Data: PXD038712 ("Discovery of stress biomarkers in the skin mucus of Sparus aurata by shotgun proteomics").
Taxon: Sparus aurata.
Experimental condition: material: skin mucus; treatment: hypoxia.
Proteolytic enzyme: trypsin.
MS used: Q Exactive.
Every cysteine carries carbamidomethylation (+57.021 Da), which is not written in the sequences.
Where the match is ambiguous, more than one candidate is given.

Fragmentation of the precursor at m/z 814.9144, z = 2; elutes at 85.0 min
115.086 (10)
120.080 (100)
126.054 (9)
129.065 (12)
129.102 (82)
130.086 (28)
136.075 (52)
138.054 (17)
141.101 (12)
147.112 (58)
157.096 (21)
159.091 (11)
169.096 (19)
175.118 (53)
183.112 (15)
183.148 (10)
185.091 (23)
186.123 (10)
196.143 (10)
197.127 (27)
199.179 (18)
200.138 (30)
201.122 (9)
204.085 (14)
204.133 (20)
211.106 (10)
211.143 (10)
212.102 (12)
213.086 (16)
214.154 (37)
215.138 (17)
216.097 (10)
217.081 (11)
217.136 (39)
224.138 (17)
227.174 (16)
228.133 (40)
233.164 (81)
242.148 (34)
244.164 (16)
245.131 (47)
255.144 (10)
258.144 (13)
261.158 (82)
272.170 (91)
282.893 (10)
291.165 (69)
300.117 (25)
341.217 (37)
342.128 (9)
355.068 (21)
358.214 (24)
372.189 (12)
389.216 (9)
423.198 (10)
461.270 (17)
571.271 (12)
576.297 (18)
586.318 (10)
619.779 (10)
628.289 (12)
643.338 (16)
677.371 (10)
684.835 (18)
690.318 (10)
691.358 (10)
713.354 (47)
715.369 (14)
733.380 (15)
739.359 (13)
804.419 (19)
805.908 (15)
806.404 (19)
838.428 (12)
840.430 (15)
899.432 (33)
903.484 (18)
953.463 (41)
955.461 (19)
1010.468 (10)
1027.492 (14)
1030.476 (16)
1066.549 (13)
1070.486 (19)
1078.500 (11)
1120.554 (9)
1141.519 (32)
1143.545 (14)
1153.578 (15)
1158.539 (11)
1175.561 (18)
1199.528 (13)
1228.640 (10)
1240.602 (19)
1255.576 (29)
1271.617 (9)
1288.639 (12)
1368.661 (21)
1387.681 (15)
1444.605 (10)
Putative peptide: LFINNQWHDAVSGK (99%)
Molecular formula: C74H109N21O21 | Calculated mass: 1627.8107 Da | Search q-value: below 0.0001 | Observed mass: 1627.814 Da
Assignments: imm F (120.080), y(1)-H2O (129.102), y(1)-NH3 (130.086), y(1) (147.112), imm W (159.091), y(2)-H2O (186.123), y(2) (204.133), a(2) (233.164), internal-AVS (258.144), b(2) (261.158), y(3) (291.165), internal-HDAV (423.198), y(5) (461.270), y(10)++ (571.271), y(6) (576.297), y(11)-NH3++ (619.779), y(11)++ (628.289), y(12)++ (684.835), y(7) (713.354), prec-H2O++ (805.908), prec-H2O++ 13C (806.404), y(8) (899.432), y(9)-NH3 (1010.468), y(9) (1027.492), y(11) (1255.576), y(12) (1368.661)
Likely interfering peptide: SPDEEDDYFNLQR [z=2] - y(1) (175.118), b(2) (185.091), b(3) (300.117), y(5) (677.371), y(6) (840.430), y(7) (955.461), y(8) (1070.486), y(9) (1199.528)